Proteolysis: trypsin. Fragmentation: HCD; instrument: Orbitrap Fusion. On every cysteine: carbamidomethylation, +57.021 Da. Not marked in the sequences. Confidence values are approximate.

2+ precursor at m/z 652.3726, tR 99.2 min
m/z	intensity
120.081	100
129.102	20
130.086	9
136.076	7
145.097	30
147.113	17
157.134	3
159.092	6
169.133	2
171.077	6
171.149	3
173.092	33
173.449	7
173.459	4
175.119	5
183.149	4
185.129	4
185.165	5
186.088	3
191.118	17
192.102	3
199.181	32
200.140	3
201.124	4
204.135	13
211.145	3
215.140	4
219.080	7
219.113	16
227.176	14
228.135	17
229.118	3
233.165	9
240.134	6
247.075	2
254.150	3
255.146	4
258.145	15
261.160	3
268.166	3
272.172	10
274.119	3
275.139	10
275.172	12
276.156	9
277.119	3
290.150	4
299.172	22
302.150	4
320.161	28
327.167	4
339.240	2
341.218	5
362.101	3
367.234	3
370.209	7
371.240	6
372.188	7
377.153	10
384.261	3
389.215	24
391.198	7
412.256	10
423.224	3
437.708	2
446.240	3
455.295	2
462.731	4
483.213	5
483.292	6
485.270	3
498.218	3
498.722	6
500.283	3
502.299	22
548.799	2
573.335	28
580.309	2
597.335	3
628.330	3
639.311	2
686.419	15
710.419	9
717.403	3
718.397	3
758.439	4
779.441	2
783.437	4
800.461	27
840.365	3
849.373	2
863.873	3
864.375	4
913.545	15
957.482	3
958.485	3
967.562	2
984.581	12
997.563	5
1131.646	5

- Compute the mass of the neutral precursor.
  In daltons, 1302.731, from (m/z − 1.00728) × 2.

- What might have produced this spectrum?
  TAFALNLALNAGK 0.99

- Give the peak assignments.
  120.081: imm. F, 173.092: b2, 145.097: a2, 573.335: y6, 320.161: b3, 800.461: y8, 389.215: y4, 502.299: y5, 299.172: int(ALN), 129.102: y1-H2O, 191.118: int(AF-CO), 147.113: y1, 228.135: int(LN), 219.113: int(AF), 258.145: y3-NH3, 686.419: y7, 913.545: y9, 204.135: y2, 984.581: y10, 275.172: y3, 412.256: int(ALNL), 130.086: y1-NH3, 370.209: int(ALNA), 391.198: b4, 372.188: y4-NH3, 1131.646: y11, 341.218: int(LNL), 290.150: int(AFA), 783.437: y8-NH3, 302.150: b3-H2O, 185.129: int(AL), 157.134: int(AL-CO), 485.270: y5-NH3, 200.140: int(LN-CO), 186.088: int(NA), 446.240: int(FALN), 967.562: y10-NH3

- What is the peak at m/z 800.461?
  The ion at m/z 800.461 is y8, corresponding to the last 8 residues (NLALNAGK), charge 1+.

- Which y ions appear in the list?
  y1, y2, y3, y4, y5, y6, y7, y8, y9, y10 and y11.